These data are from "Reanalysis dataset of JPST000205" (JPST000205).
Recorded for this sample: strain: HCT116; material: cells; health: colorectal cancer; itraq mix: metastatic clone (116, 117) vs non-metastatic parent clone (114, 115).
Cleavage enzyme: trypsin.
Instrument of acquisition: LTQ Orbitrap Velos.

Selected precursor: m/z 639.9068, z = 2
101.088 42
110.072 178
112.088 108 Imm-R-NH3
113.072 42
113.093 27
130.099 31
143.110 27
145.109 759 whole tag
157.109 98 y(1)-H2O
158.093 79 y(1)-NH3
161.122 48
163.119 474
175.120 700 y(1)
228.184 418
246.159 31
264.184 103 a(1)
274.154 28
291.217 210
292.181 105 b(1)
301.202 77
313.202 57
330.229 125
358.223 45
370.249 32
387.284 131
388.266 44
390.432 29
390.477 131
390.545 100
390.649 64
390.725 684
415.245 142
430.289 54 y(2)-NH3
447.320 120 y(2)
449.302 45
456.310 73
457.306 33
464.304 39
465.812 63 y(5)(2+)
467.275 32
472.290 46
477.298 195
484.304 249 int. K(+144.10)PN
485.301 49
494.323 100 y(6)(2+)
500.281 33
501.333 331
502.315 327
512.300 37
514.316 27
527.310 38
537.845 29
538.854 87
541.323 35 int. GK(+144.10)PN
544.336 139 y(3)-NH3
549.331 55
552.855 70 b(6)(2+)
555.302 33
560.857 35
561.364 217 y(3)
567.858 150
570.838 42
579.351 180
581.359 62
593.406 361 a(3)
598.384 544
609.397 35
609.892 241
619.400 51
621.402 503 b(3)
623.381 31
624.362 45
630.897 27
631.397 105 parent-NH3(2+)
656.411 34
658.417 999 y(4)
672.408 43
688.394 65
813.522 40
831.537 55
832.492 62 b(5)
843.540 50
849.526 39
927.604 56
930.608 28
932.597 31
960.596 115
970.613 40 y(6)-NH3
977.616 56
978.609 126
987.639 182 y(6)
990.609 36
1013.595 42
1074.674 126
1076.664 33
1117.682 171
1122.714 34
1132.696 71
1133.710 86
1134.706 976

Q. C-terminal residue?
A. Arginine (R)

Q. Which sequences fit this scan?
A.
#1 (+144.10)-FGK(+144.10)PNK(+144.10)R (confident, 99%)